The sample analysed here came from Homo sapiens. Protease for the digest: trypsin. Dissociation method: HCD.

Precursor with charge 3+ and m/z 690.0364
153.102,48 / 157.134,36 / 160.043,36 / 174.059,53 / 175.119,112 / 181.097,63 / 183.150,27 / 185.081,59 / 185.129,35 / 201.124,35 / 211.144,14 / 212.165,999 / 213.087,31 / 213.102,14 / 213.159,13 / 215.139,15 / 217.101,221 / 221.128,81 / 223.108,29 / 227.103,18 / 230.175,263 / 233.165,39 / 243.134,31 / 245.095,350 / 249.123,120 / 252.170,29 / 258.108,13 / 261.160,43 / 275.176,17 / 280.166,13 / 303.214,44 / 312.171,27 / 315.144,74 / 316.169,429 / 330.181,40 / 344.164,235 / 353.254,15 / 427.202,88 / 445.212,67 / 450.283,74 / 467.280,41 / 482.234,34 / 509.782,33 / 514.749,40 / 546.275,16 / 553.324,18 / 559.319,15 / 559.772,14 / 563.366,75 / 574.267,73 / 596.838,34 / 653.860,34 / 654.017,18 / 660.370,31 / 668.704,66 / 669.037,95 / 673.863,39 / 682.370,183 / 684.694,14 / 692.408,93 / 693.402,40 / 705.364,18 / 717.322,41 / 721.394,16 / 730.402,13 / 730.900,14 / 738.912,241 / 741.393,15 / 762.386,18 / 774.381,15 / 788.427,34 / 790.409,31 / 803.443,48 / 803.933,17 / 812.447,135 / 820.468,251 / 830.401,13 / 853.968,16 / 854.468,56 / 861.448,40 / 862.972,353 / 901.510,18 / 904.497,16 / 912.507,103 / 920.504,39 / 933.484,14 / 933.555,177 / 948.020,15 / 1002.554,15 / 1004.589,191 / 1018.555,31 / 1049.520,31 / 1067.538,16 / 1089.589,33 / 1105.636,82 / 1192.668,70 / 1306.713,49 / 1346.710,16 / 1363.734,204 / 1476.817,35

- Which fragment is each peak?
  175.119 [y1 +R], 303.214 [y2 +K], 450.283 [y3 +F], 563.366 [y4 +L], 692.408 [y5 +E], 820.468 [y6 +Q], 933.555 [y7 +I], 467.280 [y7++], 1004.589 [y8 +A], 1105.636 [y9 +T], 553.324 [y9++], 1192.668 [y10 +S], 596.838 [y10++], 1306.713 [y11 +N], 653.860 [y11++], 1363.734 [y12 +G], 682.370 [y12++], 1476.817 [y13 +I], 738.912 [y13++], 812.447 [y14++ +F], 862.972 [y15++ +T], 912.507 [y16++ +V], 948.020 [y17++ +A], 174.059 [b1 +(+42.01)-M], 245.095 [b2 +A], 344.164 [b3 +V], 445.212 [b4 +T], 705.364 [b6 +FI], 762.386 [b7 +G], 803.443 [y6-NH3], 1346.710 [y12-NH3], 673.863 [y12-NH3++], 730.402 [y13-NH3++], 803.933 [y14-NH3++], 853.968 [y15-H2O++], 427.202 [b4-H2O], 574.267 [b5-H2O], 217.101 [a2], 316.169 [a3], 157.134 [internal-AI-CO], 185.129 [internal-AI], 201.124 [internal-VT], 215.139 [internal-EL-CO], 221.128 [internal-TF-CO], 233.165 [internal-FI-CO], 243.134 [internal-EL], 249.123 [internal-TF], 258.108 [internal-QE], 261.160 [internal-FI], 730.900 [y13-NH3++ isotope]

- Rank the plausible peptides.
  * (+42.01)-MAVTFIGNSTAIQELFKR: very high

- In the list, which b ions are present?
  b1, b2, b3, b4, b6 and b7.

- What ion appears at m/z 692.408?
  For m/z 692.408, the assignment is y5: the last 5 residues (ELFKR), charge 1+.

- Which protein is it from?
  Tubulin beta chain (TUBB, P07437), residues 363 to 380.